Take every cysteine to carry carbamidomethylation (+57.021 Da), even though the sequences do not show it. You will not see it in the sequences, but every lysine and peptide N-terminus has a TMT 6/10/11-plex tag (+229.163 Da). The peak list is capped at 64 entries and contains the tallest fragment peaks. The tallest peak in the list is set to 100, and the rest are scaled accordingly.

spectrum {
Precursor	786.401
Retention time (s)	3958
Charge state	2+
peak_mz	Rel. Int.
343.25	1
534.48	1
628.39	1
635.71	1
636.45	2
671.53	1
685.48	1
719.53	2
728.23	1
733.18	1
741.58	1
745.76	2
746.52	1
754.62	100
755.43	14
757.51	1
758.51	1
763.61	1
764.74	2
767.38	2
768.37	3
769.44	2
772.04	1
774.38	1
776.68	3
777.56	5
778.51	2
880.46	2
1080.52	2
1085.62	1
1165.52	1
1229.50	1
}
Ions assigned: parent-H2O++ = 777.56
Suggested sequence: ITGYSEAEM[Oxidation]LGR (0.90)
Mods: oxidation on M9 | Chemical formula: C64[13C]4H111N16[15N]O23S | Explained intensity: 3% | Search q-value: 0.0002 | Taxon: Synechococcus elongatus | Order not fixed by the main ion series: I1-R12

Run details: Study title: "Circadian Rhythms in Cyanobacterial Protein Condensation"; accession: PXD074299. Organism of origin: Synechococcus elongatus PCC 7942 = FACHB-805. The study asks how the circadian clock controls glycogen metabolism in the cyanobacterium Synechococcus elongatus PCC 7942, focusing on rhythmic condensation of glycogen synthase GlgA. Cells collected at dawn and dusk were separated into insoluble pellet and soluble supernatant fractions, and their proteomes were compared by TMT-labelled quantitative proteomics. Sample details: strain: PCC 7942; time: dawn; extract: soluble supernatant fraction. Proteins were digested with trypsin. The measurements used Orbitrap Fusion Lumos as the mass spectrometer and CID for fragmentation. Expect fragment mass errors of up to 0.5 m/z.